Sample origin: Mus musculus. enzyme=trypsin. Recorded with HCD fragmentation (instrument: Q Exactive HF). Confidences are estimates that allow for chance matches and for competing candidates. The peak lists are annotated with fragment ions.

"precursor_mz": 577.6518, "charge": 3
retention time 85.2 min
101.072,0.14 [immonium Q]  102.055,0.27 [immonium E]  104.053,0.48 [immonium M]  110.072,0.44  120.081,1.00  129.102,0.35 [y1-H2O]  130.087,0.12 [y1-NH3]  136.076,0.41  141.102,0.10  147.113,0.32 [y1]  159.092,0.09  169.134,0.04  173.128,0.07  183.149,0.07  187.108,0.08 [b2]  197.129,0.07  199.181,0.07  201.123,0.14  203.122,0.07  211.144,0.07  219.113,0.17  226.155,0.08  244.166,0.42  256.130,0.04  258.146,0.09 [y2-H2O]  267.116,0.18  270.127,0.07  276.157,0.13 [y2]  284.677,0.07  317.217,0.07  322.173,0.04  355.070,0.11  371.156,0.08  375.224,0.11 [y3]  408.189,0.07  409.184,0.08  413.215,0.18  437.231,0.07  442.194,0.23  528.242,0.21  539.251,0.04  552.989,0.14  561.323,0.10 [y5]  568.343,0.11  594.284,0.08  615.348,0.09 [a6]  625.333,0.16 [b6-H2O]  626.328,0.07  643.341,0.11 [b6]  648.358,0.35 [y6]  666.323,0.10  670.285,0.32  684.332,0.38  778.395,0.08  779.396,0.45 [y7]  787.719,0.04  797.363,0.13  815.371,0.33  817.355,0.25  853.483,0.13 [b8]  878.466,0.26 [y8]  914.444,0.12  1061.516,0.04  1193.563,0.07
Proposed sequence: VSLQQSPLVMSSVVEK - near certain, 99%
Elemental formula: C75H131N19O25S
Calculated monoisotopic mass: 1729.9284 Da
Bond coverage: 9 of 15
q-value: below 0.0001
Source protein: Protein piccolo (Pclo, Q9QYX7)
Position in protein: 4559-4574
Neutral mass: 1729.934 Da
Residues whose order the peaks leave open: V1-S2, L3-S6, P7-L8, S12-V13